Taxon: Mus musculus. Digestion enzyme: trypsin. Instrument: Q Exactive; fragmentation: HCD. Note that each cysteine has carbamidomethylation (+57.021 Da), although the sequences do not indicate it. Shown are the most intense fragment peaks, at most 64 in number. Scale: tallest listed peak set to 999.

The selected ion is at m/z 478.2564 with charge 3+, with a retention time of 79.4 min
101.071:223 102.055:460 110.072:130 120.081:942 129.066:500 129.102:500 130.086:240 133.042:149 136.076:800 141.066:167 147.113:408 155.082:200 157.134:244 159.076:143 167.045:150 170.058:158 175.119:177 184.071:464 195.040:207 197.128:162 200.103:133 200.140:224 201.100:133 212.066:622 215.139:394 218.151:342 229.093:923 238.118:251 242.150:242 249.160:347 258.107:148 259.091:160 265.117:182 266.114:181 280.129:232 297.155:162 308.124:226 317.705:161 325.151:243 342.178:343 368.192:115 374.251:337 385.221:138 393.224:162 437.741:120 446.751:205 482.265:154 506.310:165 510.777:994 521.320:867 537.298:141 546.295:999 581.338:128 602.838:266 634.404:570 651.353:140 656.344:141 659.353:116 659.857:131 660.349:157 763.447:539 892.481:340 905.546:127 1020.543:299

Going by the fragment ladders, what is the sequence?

Precursor (3+) at m/z 478.2564: neutral mass 1431.747 Da.

The y series goes from the C-terminus, and its starting value is water plus a proton (19.018):
y1 147.113: +128.095 = K
y3 374.251: +227.138 = perhaps A + R, or L/I + N, or Q + V (order unknown)
y4 521.320: +147.069 = F
y5 634.404: +113.084 = L/I
y6 763.447: +129.043 = E
y7 892.481: +129.034 = E
y(n) 1020.543: +128.062 = perhaps Q, or A + G (order unknown)
Between the last y ion and the whole peptide (MH+): 412.21 = unidentified residues

b ions, from the N-terminus, starting at a proton (1.007):
b2 229.093: +228.086 = perhaps M + P, or N + N (order unknown)
b3 342.178: +113.085 = L/I

b 342.178 plus y 1020.543 differs from the neutral mass plus two protons by 71.04 = A

Together the steps give (228.086 Da)LA(128.062 Da)EELF(227.138 Da)K, with each open stretch written as its mass. Each L may be isoleucine.

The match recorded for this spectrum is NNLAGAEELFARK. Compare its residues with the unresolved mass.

228.086: NN, 228.086 by calculation
128.062: GA, 128.059 by calculation
227.138: AR, 227.138 by calculation
Whole peptide: calculated 1431.747 Da, measured 1431.747.

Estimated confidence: 99%
Explained peaks: 546.30 y10(2+), 510.78 y9(2+), 120.08 Imm-F, 229.09 b2, 521.32 y4, 212.07 b2-17, 634.40 y5, 763.45 y6, 129.07 int. AG, 129.10 y1-18, 102.06 Imm-E, 147.11 y1, 342.18 b3, 892.48 y7, 374.25 y3, 1020.54 y9, 602.84 y11(2+), 325.15 b3-17, 242.15 int. LAG, 130.09 y1-17, 101.07 int. AG-28, 446.75 y7(2+), 317.71 y5(2+), 259.09 int. EE, 482.27 y8(2+), 258.11 int. GAE, 201.10 a2, 200.10 int. AGA, 659.86 y12(2+), 437.74 y7-18(2+)